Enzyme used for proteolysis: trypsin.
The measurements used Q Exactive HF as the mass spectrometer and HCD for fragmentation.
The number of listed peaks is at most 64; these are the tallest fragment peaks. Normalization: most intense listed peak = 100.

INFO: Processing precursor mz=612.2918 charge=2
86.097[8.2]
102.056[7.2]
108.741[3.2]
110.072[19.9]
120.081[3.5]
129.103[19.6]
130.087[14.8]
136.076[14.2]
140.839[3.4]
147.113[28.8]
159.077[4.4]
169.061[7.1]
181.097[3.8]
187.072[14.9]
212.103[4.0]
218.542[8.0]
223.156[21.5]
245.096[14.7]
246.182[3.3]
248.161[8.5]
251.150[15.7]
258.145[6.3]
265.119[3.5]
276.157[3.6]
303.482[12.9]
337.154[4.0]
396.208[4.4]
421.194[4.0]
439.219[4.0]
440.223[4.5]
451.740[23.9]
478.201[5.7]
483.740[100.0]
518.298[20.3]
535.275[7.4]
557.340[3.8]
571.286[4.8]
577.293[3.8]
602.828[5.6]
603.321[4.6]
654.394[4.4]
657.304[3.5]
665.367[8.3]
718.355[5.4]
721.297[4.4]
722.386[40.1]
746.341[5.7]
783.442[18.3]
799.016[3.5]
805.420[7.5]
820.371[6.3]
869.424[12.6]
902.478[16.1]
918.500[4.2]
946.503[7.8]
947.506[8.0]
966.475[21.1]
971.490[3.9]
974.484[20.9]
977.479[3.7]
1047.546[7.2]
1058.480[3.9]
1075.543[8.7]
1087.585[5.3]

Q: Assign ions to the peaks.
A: 147.113: y1, 246.182: y2, 518.298: y6, 665.367: y7, 722.386: y8, 869.424: y9, 966.475: y10, 483.740: y10^2, 187.072: b2, 129.103: y1-H2O, 130.087: y1-NH3, 805.420: y9-CH4SO, 902.478: y10-CH4SO, 451.740: y10-CH4SO^2, 169.061: b2-H2O, 337.154: b4-H2O, 102.056: a1, 159.077: a2, 245.096: int(PM[+15.9949]), 120.081: Imm-F

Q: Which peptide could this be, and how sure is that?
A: EGAPM[+15.9949]GFGSGAVK (confident)

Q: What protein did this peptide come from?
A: MIP15933p (Eb1-RA, D3DMK3), residues 158 to 170; the same sequence is also encoded elsewhere (other genes: 1).

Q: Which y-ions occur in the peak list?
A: y1, y2, y6, y7, y8, y9 and y10.

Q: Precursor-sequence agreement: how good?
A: Error +3.1 ppm vs. calculated m/z 612.2899.